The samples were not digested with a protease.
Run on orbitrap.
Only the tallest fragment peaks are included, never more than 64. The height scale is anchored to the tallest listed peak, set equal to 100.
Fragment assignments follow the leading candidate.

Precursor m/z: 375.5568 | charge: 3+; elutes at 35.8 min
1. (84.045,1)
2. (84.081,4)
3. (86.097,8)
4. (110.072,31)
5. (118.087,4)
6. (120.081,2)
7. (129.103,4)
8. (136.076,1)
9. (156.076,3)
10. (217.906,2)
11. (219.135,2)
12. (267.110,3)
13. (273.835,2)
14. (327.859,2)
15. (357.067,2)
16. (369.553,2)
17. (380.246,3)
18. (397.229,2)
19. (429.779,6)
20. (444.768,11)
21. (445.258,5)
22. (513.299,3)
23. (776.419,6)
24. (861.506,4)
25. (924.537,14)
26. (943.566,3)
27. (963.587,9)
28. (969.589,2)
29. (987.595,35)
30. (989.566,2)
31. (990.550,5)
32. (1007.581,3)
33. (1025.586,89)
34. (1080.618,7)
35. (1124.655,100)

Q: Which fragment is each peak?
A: 118.087 [y1 +V], 219.135 [y2 +T], 429.779 [y7²⁺], 987.595 [y8 +E], 267.110 [b2 +HE], 397.229 [b6²⁺], 1007.581 [b8 +IT], 969.589 [y8-H2O], 776.419 [b6-NH3], 444.768 [b7-H2O²⁺], 445.258 [b7-NH3²⁺], 989.566 [b8-H2O], 990.550 [b8-NH3], 369.553 [precursor-H2O³⁺], 1124.655 [precursor], 84.045 [imm E-H2O], 86.097 [imm L/I], 110.072 [imm H]

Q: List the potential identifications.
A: HETLRRITV
Assignment confidence: near certain
Also possible: none found